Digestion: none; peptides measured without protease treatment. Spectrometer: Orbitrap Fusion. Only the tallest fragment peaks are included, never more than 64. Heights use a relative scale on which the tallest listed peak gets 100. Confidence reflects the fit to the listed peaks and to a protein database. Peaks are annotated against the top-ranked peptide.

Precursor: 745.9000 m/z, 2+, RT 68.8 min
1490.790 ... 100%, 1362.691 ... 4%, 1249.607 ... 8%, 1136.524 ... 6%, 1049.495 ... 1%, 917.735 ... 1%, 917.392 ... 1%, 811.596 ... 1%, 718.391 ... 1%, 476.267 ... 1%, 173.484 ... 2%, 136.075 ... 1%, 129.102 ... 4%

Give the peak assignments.
mz,ion
476.267,y4+
718.391,y6+
1049.495,y9+
1136.524,y10+
1249.607,y11+
1362.691,y12+
1490.790,precursor+

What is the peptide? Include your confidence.
KLLSSEDIEGMRL
Probability correct: 0.99

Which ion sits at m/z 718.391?
The ion observed at m/z 718.391 is y6+. It represents the last 6 residues (IEGMRL), charge 1+.

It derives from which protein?
Methionine aminopeptidase 1 (METAP1, P53582), residues 129 to 141.

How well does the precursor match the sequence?
By calculation the m/z is 745.8978, which means an error of +3.0 ppm.

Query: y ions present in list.
y4, y6, y9, y10, y11 and y12.